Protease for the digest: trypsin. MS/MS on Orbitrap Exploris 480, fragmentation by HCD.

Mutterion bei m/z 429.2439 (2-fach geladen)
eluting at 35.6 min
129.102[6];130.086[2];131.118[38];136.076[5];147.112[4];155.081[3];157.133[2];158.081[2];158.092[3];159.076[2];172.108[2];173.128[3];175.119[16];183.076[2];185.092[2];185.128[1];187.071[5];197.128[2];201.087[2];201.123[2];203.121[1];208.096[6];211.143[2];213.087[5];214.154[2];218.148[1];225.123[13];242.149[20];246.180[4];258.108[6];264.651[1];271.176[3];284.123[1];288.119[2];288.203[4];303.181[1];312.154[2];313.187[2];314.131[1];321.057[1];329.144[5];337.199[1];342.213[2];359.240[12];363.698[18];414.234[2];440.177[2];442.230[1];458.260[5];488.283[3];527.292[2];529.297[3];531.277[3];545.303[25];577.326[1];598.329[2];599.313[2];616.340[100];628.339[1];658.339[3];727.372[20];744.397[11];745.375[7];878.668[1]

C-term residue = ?
Arginine [R].

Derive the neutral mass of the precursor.
It comes to 856.473 Da, via (m/z − 1.00728) × 2.

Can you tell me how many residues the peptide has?
Peptide length = 8 residues.

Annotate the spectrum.
y1 175.119
y2 288.203
y3 359.240
y4 488.283
y5 545.303
y6 616.340
y7 744.397
b2 242.149
b3 313.187
y1-NH3 158.092
y2-NH3 271.176
y3-NH3 342.213
y5-H2O 527.292
y6-H2O 598.329
y6-NH3 599.313
y7-NH3 727.372
y7-H2O++ 363.698
b2-NH3 225.123
a2 214.154
int(AL-CO) 157.133
int(GE-CO) 159.076
int(EA-H2O) 183.076
int(AL) 185.128
int(GE) 187.071
int(EA) 201.087
int(AGE) 258.108
int(AGEA) 329.144

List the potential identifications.
1. LQAGEALR: very high, 99%

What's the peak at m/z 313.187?
The ion b3 gives the peak at m/z 313.187; it corresponds to the first 3 residues (LQA), charge 1+.

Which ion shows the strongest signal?
m/z 616.340 is due to y6, that is, the last 6 residues (AGEALR), charge 1+.

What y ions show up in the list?
y1, y2, y3, y4, y5, y6 and y7.

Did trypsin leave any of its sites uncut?
It has none.